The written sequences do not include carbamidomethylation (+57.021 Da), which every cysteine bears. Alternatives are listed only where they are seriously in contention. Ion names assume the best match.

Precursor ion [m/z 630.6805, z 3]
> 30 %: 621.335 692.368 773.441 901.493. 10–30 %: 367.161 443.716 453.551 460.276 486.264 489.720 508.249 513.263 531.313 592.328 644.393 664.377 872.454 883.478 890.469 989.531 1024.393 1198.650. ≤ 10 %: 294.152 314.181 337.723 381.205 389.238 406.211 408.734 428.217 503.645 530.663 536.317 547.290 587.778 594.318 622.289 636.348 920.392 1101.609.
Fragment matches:
  389.238 y3
  460.276 y4
  531.313 y5
  644.393 y6
  773.441 y7
  901.493 y8
  1101.609 y10
  1198.650 y11
  294.152 b3
  508.249 b5
  621.335 b6
  692.368 b7
  890.469 b9
  989.531 b10
  872.454 b17^2+
  883.478 y8-H2O
  486.264 b10-H2O^2+
  664.377 a7
Candidates:
  GHVDVLAPTVQELAALEK [0.99]
Formula: C84H140N22O27
Monoisotopic mass: 1889.0258 Da
Precursor mass error: -3.3 ppm
Matched intensity: 66%
Precursor neutral mass: 1889.020 Da

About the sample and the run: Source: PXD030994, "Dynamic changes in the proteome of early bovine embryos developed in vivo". The material is from Bos taurus. The study follows proteome changes across preimplantation development of bovine embryos produced in vivo in superovulated, inseminated donor cows. Pools of embryos at successive stages (8-12 cell, morula, compact morula, blastocyst in these runs) were compared by label-free spectral counting, with pairwise comparisons between consecutive stages. Digested with trypsin. Data acquired on timsTOF Pro.